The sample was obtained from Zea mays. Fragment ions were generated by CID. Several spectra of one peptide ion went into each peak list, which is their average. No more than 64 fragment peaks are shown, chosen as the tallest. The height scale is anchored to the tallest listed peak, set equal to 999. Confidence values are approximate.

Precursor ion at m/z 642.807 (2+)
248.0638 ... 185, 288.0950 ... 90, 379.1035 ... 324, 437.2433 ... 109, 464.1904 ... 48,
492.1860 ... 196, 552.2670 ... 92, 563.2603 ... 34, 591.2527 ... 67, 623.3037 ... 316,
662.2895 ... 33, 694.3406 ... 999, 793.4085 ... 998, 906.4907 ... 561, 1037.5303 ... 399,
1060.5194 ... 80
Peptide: SC[Carbamidomethyl]MLVAADVYR (99%)
Modifications: carbamidomethylation on C2; Formula: C54H89N15O17S2; Calculated monoisotopic mass: 1283.6002 Da; Bond coverage: 7 of 10; Order not shown by the fragments: S1-C2, V9-R11
Fragment matches:
248.0638 ... 185 (b2), 288.0950 ... 90 (?), 379.1035 ... 324 (b3), 437.2433 ... 109 (y3), 464.1904 ... 48 (a4),
492.1860 ... 196 (b4), 552.2670 ... 92 (y4), 563.2603 ... 34 (a5), 591.2527 ... 67 (b5), 623.3037 ... 316 (y5),
662.2895 ... 33 (b6), 694.3406 ... 999 (y6), 793.4085 ... 998 (y7), 906.4907 ... 561 (y8), 1037.5303 ... 399 (y9),
1060.5194 ... 80 (?)